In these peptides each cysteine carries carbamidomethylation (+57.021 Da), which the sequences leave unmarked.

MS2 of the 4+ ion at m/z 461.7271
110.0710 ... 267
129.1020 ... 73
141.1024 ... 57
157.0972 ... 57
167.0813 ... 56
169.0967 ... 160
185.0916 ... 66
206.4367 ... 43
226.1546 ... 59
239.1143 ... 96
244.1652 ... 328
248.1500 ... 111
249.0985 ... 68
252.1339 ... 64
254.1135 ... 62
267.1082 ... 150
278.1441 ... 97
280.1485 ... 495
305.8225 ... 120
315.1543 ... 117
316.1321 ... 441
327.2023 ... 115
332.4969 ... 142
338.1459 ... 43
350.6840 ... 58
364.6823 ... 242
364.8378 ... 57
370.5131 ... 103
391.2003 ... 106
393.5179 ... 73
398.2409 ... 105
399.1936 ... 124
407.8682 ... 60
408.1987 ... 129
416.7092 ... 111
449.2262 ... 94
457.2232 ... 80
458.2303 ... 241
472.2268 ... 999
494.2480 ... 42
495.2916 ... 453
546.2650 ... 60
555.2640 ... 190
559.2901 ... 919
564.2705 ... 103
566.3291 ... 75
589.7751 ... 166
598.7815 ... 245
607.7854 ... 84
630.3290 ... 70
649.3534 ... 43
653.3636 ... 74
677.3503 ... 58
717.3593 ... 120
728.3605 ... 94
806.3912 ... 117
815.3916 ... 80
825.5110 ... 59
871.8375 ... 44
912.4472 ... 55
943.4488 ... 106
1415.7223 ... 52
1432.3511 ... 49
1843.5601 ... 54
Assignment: HEARPHSQPSSAPAM[+15.9949]PK (confident, 99%)
Modifications: oxidation on M15; Elemental formula: C77H122N26O25S; Error: -0.1 ppm; Backbone bonds with an ion: 11 of 16; Protein match: Protein bassoon (BSN, Q9UPA5); Position in protein: 3677-3693
Assignments:
110.0710 ... 267 <imm. H>
129.1020 ... 73 <y_1-H2O>
141.1024 ... 57 <internal-AP-CO>
157.0972 ... 57 <internal-PS-CO>
167.0813 ... 56 <internal-PS-H2O>
169.0967 ... 160 <internal-AP>
185.0916 ... 66 <internal-PS>
206.4367 ... 43 <?>
226.1546 ... 59 <y_2-H2O>
239.1143 ... 96 <a_2>
244.1652 ... 328 <y_2>
248.1500 ... 111 <y_5-CH4SO^2>
249.0985 ... 68 <b_2-H2O>
252.1339 ... 64 <?>
254.1135 ... 62 <?>
267.1082 ... 150 <b_2>
278.1441 ... 97 <?>
280.1485 ... 495 <y_5^2>
305.8225 ... 120 <?>
315.1543 ... 117 <b_8^3>
316.1321 ... 441 <internal-PAM[+15.9949]>
327.2023 ... 115 <y_3-CH4SO>
332.4969 ... 142 <?>
338.1459 ... 43 <b_3>
350.6840 ... 58 <?>
364.6823 ... 242 <b_6^2>
364.8378 ... 57 <?>
370.5131 ... 103 <?>
391.2003 ... 106 <y_3>
393.5179 ... 73 <?>
398.2409 ... 105 <y_4-CH4SO>
399.1936 ... 124 <b_7-H2O^2>
407.8682 ... 60 <?>
408.1987 ... 129 <b_7^2>
416.7092 ... 111 <?>
449.2262 ... 94 <?>
457.2232 ... 80 <precursor-H2O^4>
458.2303 ... 241 <?>
472.2268 ... 999 <b_8^2>
494.2480 ... 42 <b_4>
495.2916 ... 453 <y_5-CH4SO>
546.2650 ... 60 <?>
555.2640 ... 190 <b_10-H2O^2>
559.2901 ... 919 <y_5>
564.2705 ... 103 <b_10^2>
566.3291 ... 75 <y_6-CH4SO>
589.7751 ... 166 <?>
598.7815 ... 245 <b_11-H2O^2>
607.7854 ... 84 <b_11^2>
630.3290 ... 70 <y_6>
649.3534 ... 43 <?>
653.3636 ... 74 <y_7-CH4SO>
677.3503 ... 58 <?>
717.3593 ... 120 <y_7>
728.3605 ... 94 <b_6>
806.3912 ... 117 <?>
815.3916 ... 80 <b_7>
825.5110 ... 59 <?>
871.8375 ... 44 <?>
912.4472 ... 55 <?>
943.4488 ... 106 <b_8>
1415.7223 ... 52 <?>
1432.3511 ... 49 <?>
1843.5601 ... 54 <?>

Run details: The sample was taken from Homo sapiens. Proteolytic enzyme: trypsin. The data were collected using HCD fragmentation.